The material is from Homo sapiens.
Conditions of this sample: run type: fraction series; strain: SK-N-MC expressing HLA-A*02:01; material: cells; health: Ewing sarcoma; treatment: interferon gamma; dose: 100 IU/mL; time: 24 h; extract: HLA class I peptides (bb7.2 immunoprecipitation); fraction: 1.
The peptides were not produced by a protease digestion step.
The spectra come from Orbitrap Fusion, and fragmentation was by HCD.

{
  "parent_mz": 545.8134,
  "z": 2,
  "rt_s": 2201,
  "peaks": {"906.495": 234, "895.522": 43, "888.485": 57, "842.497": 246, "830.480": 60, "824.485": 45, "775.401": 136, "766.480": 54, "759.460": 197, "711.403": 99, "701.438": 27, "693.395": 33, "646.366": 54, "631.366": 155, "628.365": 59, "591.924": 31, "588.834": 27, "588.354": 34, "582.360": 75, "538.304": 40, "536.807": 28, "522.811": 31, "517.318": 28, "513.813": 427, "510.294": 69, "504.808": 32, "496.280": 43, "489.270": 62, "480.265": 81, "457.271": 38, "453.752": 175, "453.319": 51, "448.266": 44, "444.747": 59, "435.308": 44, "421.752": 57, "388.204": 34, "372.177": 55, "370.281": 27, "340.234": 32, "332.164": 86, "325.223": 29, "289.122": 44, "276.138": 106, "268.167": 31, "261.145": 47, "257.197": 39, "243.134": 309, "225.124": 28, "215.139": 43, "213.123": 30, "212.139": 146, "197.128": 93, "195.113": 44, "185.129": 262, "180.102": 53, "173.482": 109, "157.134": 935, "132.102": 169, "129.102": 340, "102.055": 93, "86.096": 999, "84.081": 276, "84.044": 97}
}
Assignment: AIM[+15.9949]KKLEEL
Est. probability: 0.99
Modified residues: oxidation on M3 | Elemental formula: C48H87N11O15S | Monoisotopic mass: 1089.6104 Da | Share of listed intensity explained: 74% | Bonds covered: 8 of 8 | Measured neutral mass: 1089.612 Da
Peaks accounted for:
y1 132.102
y2 261.145
y5 631.366
y6 759.460
y7 906.495
y7²⁺ 453.752
y8²⁺ 510.294
b2 185.129
b3 332.164
b5 588.354
b6 701.438
b7 830.480
b8²⁺ 480.265
y2-H2O 243.134
y3-H2O 372.177
y7-CH4SO 842.497
y7-H2O 888.485
y7-CH4SO²⁺ 421.752
y7-H2O²⁺ 444.747
b3-CH4SO 268.167
b7-CH4SO 766.480
b8-CH4SO 895.522
a2 157.134
prec-CH4SO²⁺ 513.813
prec-H2O²⁺ 536.807
internal KK 257.197
internal M[+15.9949]K 276.138
internal KKL 370.281
internal IM[+15.9949]KK 517.318
Imm-E-H2O 84.044
Imm-K-NH3 84.081
Imm-L/I 86.096
Imm-E 102.055